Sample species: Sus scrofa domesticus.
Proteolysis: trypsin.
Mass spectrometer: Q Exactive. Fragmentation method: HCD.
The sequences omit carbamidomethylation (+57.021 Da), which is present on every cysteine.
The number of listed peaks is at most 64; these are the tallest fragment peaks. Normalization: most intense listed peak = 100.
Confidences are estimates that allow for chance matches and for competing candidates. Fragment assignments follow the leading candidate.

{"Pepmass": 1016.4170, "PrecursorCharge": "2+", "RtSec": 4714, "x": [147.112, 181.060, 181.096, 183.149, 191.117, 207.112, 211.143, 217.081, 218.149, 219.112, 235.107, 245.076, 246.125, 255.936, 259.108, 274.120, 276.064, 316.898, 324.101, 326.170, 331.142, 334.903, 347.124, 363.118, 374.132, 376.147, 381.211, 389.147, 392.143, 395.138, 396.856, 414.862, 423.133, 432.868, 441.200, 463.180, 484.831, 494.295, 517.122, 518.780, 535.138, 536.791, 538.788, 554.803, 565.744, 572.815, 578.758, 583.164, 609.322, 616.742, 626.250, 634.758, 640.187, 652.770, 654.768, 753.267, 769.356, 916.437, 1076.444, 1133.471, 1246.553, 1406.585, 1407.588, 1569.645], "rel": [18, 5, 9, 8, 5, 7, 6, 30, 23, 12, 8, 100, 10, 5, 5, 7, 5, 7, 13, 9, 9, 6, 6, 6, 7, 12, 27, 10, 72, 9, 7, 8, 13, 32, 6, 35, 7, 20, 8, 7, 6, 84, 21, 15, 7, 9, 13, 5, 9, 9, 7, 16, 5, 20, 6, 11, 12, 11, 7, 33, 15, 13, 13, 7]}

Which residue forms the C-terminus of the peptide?
K = lysine.

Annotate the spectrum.
147.112 (y1 +K), 218.149 (y2 +A), 381.211 (y3 +Y), 494.295 (y4 +L), 609.322 (y5 +D), 769.356 (y6 +C), 1076.444 (y8 +CF), 1133.471 (y9 +G), 1246.553 (y10 +L), 1406.585 (y11 +C), 1569.645 (y12 +Y), 245.076 (b2 +DE), 392.143 (b3 +F), 463.180 (b4 +A), 626.250 (b5 +Y), 374.132 (b3-H2O), 217.081 (a2), 191.117 (FA-CO internal), 207.112 (AY-CO internal), 219.112 (FA internal), 235.107 (AY internal), 246.125 (CL-CO internal), 274.120 (CL internal), 276.064 (CD internal), 324.101 (YC internal), 331.142 (CLG internal), 389.147 (CDL internal), 395.138 (AYC internal), 423.133 (FCD internal), 583.164 (CFCD internal), 1407.588 (y11 13C)

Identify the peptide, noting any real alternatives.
{"DEFAYCLGCFCDLYAK": "very strong, 99%"}